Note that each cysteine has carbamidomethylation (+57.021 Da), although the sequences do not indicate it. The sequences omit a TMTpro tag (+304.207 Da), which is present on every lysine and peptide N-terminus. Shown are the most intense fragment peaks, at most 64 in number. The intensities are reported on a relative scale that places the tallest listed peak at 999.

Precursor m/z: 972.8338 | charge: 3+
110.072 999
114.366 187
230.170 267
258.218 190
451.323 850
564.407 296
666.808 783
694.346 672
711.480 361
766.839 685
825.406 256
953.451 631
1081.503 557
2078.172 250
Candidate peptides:
1. MEEMQQHNMSWIEVQFLK (90%)
Modified residues: only the fixed ones
Explained intensity: 84%
Backbone bonds with an ion: 7 of 17
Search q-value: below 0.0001
Protein: E3 ubiquitin-protein ligase ARIH1 (Arih1, Q9Z1K5)
Protein positions: 440-457
Taxon: Mus musculus
Peaks accounted for: 110.072 -> immonium H, 451.323 -> y1, 666.808 -> b8^2, 766.839 -> b10-18^2, 694.346 -> b3, 953.451 -> b5, 1081.503 -> b6, 711.480 -> y3, 564.407 -> y2

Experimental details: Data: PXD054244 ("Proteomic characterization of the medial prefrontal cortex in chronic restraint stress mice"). Sample organism: Mus musculus. Proteins were cut into peptides with trypsin. Acquisition was done on Orbitrap Fusion Lumos.